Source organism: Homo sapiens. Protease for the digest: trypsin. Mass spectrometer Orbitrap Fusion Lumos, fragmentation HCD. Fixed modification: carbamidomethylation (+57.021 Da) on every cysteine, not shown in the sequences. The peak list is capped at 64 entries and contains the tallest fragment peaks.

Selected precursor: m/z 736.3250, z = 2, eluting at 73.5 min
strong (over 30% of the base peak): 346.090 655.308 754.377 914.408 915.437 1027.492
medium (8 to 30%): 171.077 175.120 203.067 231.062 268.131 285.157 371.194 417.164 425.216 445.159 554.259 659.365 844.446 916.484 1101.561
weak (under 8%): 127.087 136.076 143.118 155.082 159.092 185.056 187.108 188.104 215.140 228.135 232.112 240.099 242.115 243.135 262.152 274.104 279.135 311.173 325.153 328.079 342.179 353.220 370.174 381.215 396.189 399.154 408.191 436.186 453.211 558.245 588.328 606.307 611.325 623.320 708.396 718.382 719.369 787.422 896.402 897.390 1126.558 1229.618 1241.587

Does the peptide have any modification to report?
No, none to report.

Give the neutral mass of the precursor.
Evaluating 2 × (m/z − 1.00728) gives 1470.635 Da.

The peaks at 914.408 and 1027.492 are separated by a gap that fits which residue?
The separation is 113.084, consistent with leucine or isoleucine (L/I) at residue mass 113.084.

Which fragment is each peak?
y1 (175.120) | y2 (262.152) | y3 (425.216) | y4 (554.259) | y5 (655.308) | y6 (754.377) | y7 (914.408) | y8 (1027.492) | y9 (1126.558) | y10 (1241.587) | b2 (231.062) | b3 (346.090) | b4 (445.159) | b5 (558.245) | y3-NH3 (408.191) | y7-H2O (896.402) | b3-H2O (328.079) | a2 (203.067) | a4 (417.164) | Y immonium (136.076)

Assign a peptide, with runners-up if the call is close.
1. DDDVLCVTEYSR (confidence 99%)

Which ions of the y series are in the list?
y1, y2, y3, y4, y5, y6, y7, y8, y9 and y10.

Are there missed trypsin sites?
No missed cleavages.

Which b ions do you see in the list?
b2, b3, b4 and b5.